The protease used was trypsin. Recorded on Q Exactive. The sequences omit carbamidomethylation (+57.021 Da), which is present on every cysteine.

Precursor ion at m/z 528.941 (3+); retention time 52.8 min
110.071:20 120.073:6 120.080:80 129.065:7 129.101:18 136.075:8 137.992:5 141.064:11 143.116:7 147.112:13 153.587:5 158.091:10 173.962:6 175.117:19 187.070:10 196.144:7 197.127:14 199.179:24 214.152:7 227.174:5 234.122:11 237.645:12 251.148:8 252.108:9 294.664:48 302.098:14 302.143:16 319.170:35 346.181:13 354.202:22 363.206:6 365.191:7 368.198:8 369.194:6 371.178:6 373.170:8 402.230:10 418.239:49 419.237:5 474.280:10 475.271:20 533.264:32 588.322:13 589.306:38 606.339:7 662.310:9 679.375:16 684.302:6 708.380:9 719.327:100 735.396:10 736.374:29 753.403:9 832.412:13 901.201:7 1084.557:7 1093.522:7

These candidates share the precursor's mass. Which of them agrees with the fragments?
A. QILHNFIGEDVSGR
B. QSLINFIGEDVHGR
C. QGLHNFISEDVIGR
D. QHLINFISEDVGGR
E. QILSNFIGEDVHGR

Answer: A
Series b and y, matched ions: 10 for A, 2 for B, 1 for C, 6 for D and 2 for E.

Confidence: almost certain, 99%
Fragment annotation: immonium H (110.071) | immonium F (120.080) | y1-NH3 (158.091) | y1 (175.117) | GE internal (187.070) | IL-CO internal (199.179) | a2 (214.152) | IL internal (227.174) | b4-H2O++ (237.645) | LH internal (251.148) | HN internal (252.108) | b5-H2O++ (294.664) | GED internal (302.098) | y3-NH3 (302.143) | y3 (319.170) | LHN internal (365.191) | b6-H2O++ (368.198) | y4 (418.239) | b4-H2O (474.280) | b4-NH3 (475.271) | y5 (533.264) | b5-H2O (588.322) | b5-NH3 (589.306) | b5 (606.339) | y6 (662.310) | y7 (719.327) | b6-H2O (735.396) | b6-NH3 (736.374) | b6 (753.403) | y8 (832.412) | y10 (1093.522)